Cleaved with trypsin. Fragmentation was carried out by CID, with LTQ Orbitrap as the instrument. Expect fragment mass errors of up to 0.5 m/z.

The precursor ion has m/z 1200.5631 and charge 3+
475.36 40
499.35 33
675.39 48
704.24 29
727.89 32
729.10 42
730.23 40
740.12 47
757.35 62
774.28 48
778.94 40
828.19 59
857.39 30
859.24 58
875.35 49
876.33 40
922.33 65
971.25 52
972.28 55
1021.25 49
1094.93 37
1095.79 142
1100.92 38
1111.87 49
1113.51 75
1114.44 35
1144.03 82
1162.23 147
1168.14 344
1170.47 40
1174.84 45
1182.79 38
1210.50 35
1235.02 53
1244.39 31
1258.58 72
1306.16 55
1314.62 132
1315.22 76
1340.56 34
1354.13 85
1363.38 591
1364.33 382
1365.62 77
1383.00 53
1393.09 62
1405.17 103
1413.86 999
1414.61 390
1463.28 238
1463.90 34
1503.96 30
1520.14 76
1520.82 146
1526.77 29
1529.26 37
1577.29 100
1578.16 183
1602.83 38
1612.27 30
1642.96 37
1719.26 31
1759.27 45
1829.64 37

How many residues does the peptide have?
The peptide is 33 residues long.

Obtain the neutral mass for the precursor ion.
3598.667 Da, calculated as (m/z − 1.00728) × 3.

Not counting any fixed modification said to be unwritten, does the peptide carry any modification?
Yes, it carries phosphorylation on S22.

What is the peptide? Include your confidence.
VAEFNNVTPLSEEEVTSVKDMS[+79.9663]PSAETEAPLAK (0.95)

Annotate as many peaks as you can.
  499.35 y5
  1113.51 y11
  1526.77 y14
  1021.25 y19++
  1314.62 y24++
  1363.38 y25++
  1413.86 y26++
  1463.28 y27++
  1520.14 y28++
  1577.29 y29++
  1144.03 y31+++
  675.39 b6
  774.28 b7
  875.35 b8
  1182.79 y12-H3PO4
  778.94 y15-H3PO4++
  1354.13 y25-H2O++
  757.35 b7-NH3
  857.39 b8-H2O
  1642.96 b31-H3PO4++
  1578.16 b29-NH3++ or b29-H2O++
  1168.14 parent-H3PO4+++
  1114.44 y11 13C